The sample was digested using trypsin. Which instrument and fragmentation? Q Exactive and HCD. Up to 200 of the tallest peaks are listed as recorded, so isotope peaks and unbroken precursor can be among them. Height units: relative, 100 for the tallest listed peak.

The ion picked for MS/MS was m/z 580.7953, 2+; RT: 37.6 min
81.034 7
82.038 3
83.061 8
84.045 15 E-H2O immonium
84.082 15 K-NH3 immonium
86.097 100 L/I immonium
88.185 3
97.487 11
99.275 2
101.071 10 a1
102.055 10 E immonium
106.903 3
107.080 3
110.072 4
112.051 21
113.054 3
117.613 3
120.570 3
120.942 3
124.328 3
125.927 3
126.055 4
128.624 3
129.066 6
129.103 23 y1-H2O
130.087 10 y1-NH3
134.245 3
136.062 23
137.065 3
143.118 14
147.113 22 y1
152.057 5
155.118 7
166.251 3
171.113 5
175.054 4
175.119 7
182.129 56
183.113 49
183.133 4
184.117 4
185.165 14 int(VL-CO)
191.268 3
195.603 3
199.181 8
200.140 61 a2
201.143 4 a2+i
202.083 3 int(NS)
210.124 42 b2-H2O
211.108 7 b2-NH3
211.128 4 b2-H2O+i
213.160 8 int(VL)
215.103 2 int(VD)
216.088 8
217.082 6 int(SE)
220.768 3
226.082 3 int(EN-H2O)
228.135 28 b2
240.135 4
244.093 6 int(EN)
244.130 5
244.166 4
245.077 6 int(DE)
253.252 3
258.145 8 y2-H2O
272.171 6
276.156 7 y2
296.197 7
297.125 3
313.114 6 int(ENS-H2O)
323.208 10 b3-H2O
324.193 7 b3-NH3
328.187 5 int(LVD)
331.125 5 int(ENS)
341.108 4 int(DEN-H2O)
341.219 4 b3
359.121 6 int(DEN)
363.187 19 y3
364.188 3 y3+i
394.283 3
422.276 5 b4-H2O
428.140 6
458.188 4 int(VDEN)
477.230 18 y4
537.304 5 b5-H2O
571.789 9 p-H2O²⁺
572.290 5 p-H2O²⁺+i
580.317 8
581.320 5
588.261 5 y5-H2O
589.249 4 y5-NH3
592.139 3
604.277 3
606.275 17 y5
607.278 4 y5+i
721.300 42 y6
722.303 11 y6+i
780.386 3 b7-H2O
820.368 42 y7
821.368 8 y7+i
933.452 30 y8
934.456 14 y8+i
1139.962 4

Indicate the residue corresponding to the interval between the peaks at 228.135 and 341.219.
Delta = 113.084; match: leucine or isoleucine (L/I) (residue mass 113.084).

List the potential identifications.
  QVLVDENSEK (0.99)